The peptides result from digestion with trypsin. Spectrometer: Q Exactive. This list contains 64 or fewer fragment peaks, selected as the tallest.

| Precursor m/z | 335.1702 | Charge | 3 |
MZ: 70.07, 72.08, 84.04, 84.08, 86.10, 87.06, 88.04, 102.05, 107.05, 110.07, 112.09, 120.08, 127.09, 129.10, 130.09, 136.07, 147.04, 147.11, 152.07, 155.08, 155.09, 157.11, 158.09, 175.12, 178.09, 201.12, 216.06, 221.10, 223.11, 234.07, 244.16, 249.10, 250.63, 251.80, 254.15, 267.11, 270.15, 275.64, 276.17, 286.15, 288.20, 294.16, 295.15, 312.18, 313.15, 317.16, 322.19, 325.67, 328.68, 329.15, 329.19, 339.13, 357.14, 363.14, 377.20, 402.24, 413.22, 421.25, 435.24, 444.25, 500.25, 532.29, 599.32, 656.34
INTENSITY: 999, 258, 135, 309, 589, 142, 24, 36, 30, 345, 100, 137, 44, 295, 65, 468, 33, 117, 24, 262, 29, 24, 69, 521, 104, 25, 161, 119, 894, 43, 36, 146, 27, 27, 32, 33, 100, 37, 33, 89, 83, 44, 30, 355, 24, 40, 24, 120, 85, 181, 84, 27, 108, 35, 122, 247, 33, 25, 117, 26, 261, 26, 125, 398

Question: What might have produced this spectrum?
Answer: SYPGVSHTR - high, 99%

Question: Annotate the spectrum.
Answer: y(1) (175.12), y(2) (276.17), y(3) (413.22), y(4) (500.25), y(4)++ (250.63), y(5) (599.32), y(6) (656.34), y(6)++ (328.68), y(7)++ (377.20), y(7)+++ (251.80), y(1)-H2O (157.11), y(1)-NH3 (158.09), a(2) (223.11), internal PG-CO (127.09), internal PG (155.08), internal PGV (254.15), P immonium (70.07), V immonium (72.08), H immonium (110.07), R-NH3 immonium (112.09), Y immonium (136.07)